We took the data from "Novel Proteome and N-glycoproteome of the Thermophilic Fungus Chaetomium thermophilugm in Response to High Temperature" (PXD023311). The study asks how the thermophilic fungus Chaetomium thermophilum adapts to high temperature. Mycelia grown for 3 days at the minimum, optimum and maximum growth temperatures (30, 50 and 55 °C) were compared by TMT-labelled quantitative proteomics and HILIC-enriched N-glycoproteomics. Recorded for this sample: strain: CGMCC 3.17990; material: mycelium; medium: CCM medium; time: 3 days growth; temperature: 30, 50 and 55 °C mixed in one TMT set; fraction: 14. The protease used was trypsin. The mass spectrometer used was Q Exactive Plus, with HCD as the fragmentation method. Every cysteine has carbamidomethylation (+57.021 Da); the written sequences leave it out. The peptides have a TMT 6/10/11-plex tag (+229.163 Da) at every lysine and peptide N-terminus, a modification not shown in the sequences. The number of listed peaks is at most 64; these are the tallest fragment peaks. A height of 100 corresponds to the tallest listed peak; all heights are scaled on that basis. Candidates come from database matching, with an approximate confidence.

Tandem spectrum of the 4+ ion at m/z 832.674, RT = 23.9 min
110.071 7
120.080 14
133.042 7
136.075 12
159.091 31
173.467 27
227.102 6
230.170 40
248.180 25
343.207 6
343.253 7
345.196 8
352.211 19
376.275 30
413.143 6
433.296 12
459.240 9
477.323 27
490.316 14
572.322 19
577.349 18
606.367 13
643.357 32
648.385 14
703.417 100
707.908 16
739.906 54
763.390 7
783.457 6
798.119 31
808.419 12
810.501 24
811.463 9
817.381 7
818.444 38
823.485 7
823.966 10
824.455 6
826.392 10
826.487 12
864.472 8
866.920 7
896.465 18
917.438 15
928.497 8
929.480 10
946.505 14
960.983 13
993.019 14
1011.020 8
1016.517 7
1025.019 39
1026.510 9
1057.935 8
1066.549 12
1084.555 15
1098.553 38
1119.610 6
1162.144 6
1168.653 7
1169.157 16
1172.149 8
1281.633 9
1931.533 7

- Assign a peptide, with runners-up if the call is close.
  DVQAPAM[+15.9949]YKPTDEQFWQDPETK
Assignment confidence: firm, 99%

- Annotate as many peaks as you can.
  120.08 imm(F), 136.08 imm(Y), 159.09 imm(W), 227.10 int. PE, 230.17 intact tag, 343.21 y4-H2O²⁺, 345.20 b1, 352.21 y4²⁺, 376.28 y1, 477.32 y2, 572.32 b3, 606.37 y3, 643.36 b4, 703.42 y4, 739.91 b9²⁺, 817.38 y11-H2O²⁺, 818.44 y5, 826.39 y11²⁺, 896.47 b12²⁺, 928.50 y6-H2O, 929.48 y6-NH3, 946.51 y6, 960.98 b13²⁺, 1025.02 b14²⁺, 1098.55 b15²⁺

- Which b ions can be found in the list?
  b1, b3, b4, b9, b12, b13, b14 and b15.